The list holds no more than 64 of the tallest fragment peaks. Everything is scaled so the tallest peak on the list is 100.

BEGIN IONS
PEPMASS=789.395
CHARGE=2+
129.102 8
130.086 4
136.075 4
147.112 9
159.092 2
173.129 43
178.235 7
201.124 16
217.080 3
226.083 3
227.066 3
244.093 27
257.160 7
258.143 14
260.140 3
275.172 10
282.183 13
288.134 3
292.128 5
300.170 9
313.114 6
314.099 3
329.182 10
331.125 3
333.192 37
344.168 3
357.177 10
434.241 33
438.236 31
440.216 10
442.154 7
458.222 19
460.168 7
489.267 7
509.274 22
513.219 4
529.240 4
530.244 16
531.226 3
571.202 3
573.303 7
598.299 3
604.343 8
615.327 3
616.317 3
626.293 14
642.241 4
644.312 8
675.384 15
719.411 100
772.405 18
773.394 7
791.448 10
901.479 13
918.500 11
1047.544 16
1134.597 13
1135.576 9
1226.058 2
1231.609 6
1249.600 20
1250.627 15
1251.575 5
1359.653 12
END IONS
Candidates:
#1 SLQDSEQAPLAYQK (very strong, 99%)
Modifications: none
Monoisotopic mass: 1576.7733 Da
Intensity explained: 60%
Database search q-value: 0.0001
Species: Trichoplusia ni
Peak assignments: 719.41 is y6; 173.13 is a2; 438.24 is y3; 244.09 is QD internal; 509.27 is y4; 1249.60 is y11; 201.12 is b2; 1047.54 is y9; 258.14 is y2-NH3; 901.48 is y8-NH3; 1134.60 is y10; 282.18 is APL internal; 1359.65 is y12-H2O; 918.50 is y8; 357.18 is LQD internal; 275.17 is y2; 329.18 is b3; 147.11 is y1; 129.10 is y1-H2O; 257.16 is y2-H2O; 460.17 is QDSE internal; 573.30 is PLAYQ internal; 313.11 is QDS-H2O internal; 1231.61 is y11-H2O; 292.13 is YQ internal; 136.08 is immonium Y; 130.09 is y1-NH3; 331.13 is QDS internal; 217.08 is SE internal

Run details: Organisms in this study: Spodoptera frugiperda and Trichoplusia ni. Recorded for this sample: strain: High Five; material: cells; extract: tryptic peptides, high pH reversed-phase prefractionated; method: MaxQuant Andromeda peak list, HCD FTMS. The proteins had been digested by trypsin. Charge deconvolution was applied to those fragments whose charge was readable.